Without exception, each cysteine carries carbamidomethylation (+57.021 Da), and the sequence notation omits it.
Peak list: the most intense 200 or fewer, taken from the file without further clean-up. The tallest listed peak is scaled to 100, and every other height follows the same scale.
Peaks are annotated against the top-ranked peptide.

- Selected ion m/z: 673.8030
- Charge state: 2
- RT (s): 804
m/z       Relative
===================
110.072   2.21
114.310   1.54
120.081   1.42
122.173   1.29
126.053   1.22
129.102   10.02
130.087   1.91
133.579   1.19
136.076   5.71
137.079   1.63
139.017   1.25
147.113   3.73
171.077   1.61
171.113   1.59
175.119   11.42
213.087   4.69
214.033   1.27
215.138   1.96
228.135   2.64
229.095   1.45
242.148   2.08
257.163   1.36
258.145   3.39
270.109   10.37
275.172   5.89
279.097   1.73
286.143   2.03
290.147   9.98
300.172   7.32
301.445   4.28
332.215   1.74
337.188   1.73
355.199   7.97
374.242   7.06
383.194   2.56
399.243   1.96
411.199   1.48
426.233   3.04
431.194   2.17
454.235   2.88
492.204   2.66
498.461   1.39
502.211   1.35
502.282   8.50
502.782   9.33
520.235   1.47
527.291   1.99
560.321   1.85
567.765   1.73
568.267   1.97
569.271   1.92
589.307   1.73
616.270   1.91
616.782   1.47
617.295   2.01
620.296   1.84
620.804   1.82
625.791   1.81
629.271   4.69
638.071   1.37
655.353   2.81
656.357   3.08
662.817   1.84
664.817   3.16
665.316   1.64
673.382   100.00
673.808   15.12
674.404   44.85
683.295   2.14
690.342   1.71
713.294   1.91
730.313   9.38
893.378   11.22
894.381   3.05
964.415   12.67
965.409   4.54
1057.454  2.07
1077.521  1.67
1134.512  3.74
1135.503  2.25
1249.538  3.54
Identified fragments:
  175.119 y1
  290.147 y2
  492.204 y4
  629.271 y5
  730.313 y6
  893.378 y7
  964.415 y8
  1134.512 y10
  567.765 y10^2
  1249.538 y11
  213.087 b2
  270.109 b3
  383.194 b4
  454.235 b5
  617.295 b6
  1057.454 b10
  713.294 y6-17
  616.270 y11-18^2
  355.199 a4
  426.233 a5
  673.808 p^2
  171.113 int(GL)
  110.072 immonium H
  136.076 immonium Y
  137.079 immonium Y M+1
  568.267 y10^2 M+1
  894.381 y7 M+1
Rank 1: PDGLAYTHSDDR
P(correct): 99%
Elemental formula: C56H83N17O22
Theoretical neutral mass: 1345.5899 Da
Precursor mass error: +1.2 ppm
Matched intensity: 33%
Backbone bonds with an ion: 10 of 11
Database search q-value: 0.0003
Observed mass: 1345.591 Da
Peptide ends: one end was not made by the enzyme

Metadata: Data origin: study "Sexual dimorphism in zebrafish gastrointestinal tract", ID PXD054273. Organism: Danio rerio. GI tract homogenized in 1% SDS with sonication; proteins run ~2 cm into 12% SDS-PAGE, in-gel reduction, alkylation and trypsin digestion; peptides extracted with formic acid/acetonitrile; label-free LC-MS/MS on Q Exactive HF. Enzyme used for proteolysis: trypsin. The mass spectrometer used was Q Exactive HF, with HCD as the fragmentation method.